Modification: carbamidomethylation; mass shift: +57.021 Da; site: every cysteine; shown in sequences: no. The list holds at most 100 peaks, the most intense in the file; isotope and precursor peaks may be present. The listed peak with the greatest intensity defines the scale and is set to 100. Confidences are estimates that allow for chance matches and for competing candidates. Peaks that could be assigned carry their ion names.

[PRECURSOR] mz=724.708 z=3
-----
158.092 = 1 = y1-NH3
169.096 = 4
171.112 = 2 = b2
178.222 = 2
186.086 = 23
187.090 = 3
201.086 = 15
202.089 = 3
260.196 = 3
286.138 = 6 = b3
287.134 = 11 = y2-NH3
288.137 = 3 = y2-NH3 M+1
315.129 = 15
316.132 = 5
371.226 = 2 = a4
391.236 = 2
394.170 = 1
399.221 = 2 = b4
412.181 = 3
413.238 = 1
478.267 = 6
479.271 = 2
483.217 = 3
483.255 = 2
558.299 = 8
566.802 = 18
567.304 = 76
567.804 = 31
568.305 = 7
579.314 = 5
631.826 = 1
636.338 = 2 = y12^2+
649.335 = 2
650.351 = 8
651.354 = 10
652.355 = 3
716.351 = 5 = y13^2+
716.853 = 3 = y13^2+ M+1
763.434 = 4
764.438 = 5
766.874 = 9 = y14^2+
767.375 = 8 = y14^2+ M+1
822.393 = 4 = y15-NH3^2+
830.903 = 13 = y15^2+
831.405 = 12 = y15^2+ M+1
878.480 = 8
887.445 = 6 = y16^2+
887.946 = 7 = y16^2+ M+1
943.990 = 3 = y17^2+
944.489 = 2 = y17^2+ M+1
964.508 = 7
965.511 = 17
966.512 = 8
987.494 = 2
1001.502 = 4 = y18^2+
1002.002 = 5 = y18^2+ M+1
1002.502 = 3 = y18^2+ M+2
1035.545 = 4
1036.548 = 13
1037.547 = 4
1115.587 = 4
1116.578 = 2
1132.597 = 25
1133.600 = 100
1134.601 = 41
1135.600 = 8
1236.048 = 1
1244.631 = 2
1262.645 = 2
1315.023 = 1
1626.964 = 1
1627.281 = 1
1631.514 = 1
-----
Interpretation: AVDLLQTCSAALSSTPRPER
Reliability: 0.90
Lower-ranked matches: none found
Mods: only the fixed ones
Elemental formula: C90H154N28O32S
Bonds covered: 7 of 19
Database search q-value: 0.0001
Measured neutral mass: 2171.102 Da
Order not fixed by the main ion series: A1-V2, S9-R20
Another precursor seems to contribute: GGAEPASNLATSMLK, 2+, precursor 723.87. Ions: b3 at 186.09 | y2 at 260.20 | b4 at 315.13 | y3 at 391.24 | b5 at 412.18 | y4 at 478.27 | b6 at 483.22 | y5 at 579.31 | y6 at 650.35 | y7 at 763.43 | y9 at 964.51 | y10 at 1035.55 | y11 at 1132.60

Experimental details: Sample: Mycolicibacterium smegmatis. The sample: material: cells; genotype: ApeB-FLAG; treatment: anhydrotetracycline induction; dose: 10 ng/mL anhydrotetracycline; time: stationary phase (24 h); medium: Middlebrook 7H9 with 0.2% glycerol and 0.05% Tween 80; extract: anti-FLAG immunoprecipitation eluate. Peptides were generated by digestion with trypsin. The spectra come from Orbitrap Fusion Lumos, and fragmentation was by HCD.